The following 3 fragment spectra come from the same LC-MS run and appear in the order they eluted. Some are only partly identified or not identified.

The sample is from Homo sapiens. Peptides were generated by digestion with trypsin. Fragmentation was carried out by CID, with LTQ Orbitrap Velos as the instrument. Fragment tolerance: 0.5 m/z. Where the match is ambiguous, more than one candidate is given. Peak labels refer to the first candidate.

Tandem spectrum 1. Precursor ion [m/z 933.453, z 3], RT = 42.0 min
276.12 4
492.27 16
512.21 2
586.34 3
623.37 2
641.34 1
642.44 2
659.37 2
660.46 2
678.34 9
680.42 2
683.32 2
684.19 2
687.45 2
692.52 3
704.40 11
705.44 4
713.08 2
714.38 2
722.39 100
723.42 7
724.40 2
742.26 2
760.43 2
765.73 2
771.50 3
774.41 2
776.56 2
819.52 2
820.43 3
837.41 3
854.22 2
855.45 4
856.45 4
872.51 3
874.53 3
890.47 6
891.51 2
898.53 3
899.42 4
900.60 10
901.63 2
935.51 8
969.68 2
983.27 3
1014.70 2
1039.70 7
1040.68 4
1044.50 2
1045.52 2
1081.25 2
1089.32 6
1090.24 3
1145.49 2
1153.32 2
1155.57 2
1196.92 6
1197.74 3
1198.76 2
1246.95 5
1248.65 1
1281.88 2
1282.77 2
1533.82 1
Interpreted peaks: no ion series assigned
Putative peptide: none found
Measured neutral mass: 2797.337 Da

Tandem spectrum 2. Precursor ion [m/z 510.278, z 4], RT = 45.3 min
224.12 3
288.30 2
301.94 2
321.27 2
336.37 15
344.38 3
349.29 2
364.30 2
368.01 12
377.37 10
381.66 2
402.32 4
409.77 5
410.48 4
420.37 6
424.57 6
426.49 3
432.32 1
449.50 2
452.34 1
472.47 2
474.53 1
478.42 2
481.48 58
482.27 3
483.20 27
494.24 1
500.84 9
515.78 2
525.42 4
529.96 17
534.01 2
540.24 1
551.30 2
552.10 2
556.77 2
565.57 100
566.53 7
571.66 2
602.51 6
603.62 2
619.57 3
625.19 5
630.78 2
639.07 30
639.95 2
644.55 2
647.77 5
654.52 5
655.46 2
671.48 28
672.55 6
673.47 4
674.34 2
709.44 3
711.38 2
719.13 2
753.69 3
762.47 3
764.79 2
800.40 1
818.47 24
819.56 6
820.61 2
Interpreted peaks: no ion series assigned
Putative peptide: no peptide assigned
Measured neutral mass: 2037.083 Da

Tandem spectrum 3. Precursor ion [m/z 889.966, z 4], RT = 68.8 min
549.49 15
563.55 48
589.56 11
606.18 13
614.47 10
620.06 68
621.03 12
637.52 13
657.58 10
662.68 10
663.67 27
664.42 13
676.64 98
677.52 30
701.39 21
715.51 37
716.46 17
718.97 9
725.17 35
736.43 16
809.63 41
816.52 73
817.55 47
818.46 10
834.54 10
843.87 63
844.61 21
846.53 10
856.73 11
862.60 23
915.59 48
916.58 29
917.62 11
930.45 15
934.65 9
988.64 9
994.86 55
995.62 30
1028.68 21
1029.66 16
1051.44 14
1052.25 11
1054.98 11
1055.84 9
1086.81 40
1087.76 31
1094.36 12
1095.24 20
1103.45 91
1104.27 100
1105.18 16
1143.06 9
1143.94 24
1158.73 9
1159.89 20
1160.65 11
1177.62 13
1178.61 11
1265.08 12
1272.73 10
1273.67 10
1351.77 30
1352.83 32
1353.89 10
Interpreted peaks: no ion series assigned
Putative peptide: no confident match
Measured neutral mass: 3555.835 Da